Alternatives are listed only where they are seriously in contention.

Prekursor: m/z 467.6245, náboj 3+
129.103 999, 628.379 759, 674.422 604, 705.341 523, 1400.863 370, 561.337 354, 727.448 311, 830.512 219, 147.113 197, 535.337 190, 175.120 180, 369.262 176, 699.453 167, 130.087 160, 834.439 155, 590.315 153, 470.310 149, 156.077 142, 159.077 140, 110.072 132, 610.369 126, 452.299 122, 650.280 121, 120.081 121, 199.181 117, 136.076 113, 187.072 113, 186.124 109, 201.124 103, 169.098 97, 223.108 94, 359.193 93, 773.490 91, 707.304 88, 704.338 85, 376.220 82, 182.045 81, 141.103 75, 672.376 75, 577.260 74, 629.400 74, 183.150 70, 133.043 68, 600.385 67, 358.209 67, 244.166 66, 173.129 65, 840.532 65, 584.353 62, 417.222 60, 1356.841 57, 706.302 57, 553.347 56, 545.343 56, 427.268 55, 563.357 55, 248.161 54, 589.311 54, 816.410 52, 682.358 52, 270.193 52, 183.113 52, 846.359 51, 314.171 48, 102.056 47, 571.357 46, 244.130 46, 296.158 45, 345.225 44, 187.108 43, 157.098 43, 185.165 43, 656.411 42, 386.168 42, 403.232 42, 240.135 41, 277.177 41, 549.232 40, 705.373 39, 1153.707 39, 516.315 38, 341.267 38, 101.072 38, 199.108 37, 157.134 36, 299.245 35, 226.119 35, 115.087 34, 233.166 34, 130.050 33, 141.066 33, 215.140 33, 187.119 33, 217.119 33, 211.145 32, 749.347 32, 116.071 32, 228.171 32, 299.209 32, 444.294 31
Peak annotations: 129.103: y1-H2O, 628.379: b6, 674.422: y5, 1400.863: parent, 561.337: y4, 727.448: b7, 830.512: y7, 147.113: y1, 369.262: b3, 699.453: a7, 130.087: y1-NH3, 470.310: b4, 610.369: b6-H2O, 452.299: b4-H2O, 359.193: y3-NH3, 773.490: y6, 376.220: y3, 600.385: a6, 358.209: y3-H2O, 840.532: b8, 553.347: b5-H2O, 427.268: int. LK(cam)Q, 248.161: y2, 270.193: b2, 571.357: b5, 656.411: y5-H2O, 277.177: b5-H2O²⁺, 1153.707: b10, 341.267: a3, 101.072: imm. Q, 116.071: y2-NH3²⁺
Match: RLVTTGVLK(cam)QTK
Reliability: fairly confident
Runners-up: none
Molecular formula: C61H113N19O18 | Mass error: +0.4 ppm | Explained intensity: 52% | Bond coverage: 10 of 11 | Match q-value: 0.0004 | Precursor neutral mass: 1399.852 Da

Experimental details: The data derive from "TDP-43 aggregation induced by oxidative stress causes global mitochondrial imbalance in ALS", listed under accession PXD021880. Species sampled: Mus musculus. Proteins were digested with trypsin. Recorded on Q Exactive HF. Note that fragments of known charge are reported as if singly charged.